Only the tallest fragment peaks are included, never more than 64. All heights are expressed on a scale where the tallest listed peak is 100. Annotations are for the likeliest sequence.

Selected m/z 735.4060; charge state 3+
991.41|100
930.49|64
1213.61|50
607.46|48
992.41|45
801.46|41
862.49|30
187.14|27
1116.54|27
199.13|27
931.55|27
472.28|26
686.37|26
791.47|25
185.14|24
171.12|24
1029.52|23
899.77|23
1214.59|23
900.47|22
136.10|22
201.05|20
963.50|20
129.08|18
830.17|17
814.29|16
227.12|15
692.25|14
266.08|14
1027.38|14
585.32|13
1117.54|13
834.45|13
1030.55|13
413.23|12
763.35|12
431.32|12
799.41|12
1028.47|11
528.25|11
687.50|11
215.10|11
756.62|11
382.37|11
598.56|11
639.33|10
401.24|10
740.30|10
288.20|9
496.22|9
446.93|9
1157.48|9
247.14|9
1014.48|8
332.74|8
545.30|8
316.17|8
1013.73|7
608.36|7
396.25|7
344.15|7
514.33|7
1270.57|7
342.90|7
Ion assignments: 201.05 y(3)++, 288.20 y(2), 344.15 y(6)++, 396.25 b(6)++, 401.24 y(3), 472.28 y(4), 496.22 b(8)++, 528.25 b(4)-NH3, 545.30 b(4), 585.32 y(5), 607.46 y(11)++, 686.37 y(6), 687.50 y(6) iso1, 692.25 b(5), 763.35 a(6), 791.47 b(6), 801.46 y(7), 834.45 a(7), 862.49 b(7), 930.49 y(8), 931.55 y(8) iso1, 963.50 a(8), 991.41 b(8), 992.41 b(8) iso1, 1029.52 y(9), 1030.55 y(9) iso1, 1116.54 y(10), 1117.54 y(10) iso1, 1213.61 y(11), 1214.59 y(11) iso1
Ranked matches: {"FQK(+42.01)VFVAEPSVEDTIAILR": "40%", "(+42.01)-FQKVFVAEPSVEDTIAILR": "30%"}
The peaks do not settle the modification site.

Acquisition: The protease here was trypsin. The spectra come from Orbitrap Fusion, and fragmentation was by HCD. Fragment m/z values are accurate only to about 0.5.